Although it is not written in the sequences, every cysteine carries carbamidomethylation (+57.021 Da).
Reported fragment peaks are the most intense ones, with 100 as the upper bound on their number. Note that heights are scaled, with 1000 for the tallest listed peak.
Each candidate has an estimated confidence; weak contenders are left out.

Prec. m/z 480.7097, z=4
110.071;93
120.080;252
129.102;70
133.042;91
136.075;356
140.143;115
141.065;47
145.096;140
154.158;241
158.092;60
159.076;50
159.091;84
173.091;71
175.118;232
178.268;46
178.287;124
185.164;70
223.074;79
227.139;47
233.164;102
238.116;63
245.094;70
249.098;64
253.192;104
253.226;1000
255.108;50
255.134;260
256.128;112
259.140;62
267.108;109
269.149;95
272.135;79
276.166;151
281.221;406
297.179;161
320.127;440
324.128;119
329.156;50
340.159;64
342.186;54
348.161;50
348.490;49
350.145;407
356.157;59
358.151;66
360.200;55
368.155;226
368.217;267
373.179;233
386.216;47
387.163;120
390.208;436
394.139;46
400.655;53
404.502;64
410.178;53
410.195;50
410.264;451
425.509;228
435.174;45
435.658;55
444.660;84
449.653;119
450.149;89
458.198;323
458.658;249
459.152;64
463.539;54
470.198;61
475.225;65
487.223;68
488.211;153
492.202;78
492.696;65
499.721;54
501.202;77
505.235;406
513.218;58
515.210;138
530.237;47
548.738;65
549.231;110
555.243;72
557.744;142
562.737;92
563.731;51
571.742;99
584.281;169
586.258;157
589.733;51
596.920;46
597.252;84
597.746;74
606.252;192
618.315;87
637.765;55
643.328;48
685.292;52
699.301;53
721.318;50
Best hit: ADRDQYELLCLDNTR with a calcium ion in place of two protons (+37.947 Da) (unlocalised) - 90%
Observed mass: 1918.810 Da
Fragment matches: {"390.208": "y3", "505.235": "y4", "136.075": "immonium Y", "458.198": "b4", "458.658": "b7 2+", "373.179": "y3-NH3", "175.118": "y1", "586.258": "b5", "488.211": "y4-NH3", "276.166": "y2", "387.163": "internal DRD", "449.653": "b7-H2O 2+", "571.742": "b9 2+", "562.737": "b9-H2O 2+", "133.042": "immonium C(cam)", "450.149": "b7-NH3 2+", "618.315": "y5", "487.223": "y4-H2O", "259.140": "y2-NH3", "158.092": "y1-NH3", "699.301": "b11-H2O 2+", "159.076": "a2"}

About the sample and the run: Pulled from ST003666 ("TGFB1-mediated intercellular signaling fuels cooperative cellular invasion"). organism=Homo sapiens. Sample details: material: conditioned medium; strain: leader subpopulation. Protease for the digest: trypsin. Instrument and fragmentation method: Thermo Orbitrap Fusion Lumos Tribrid, HCD.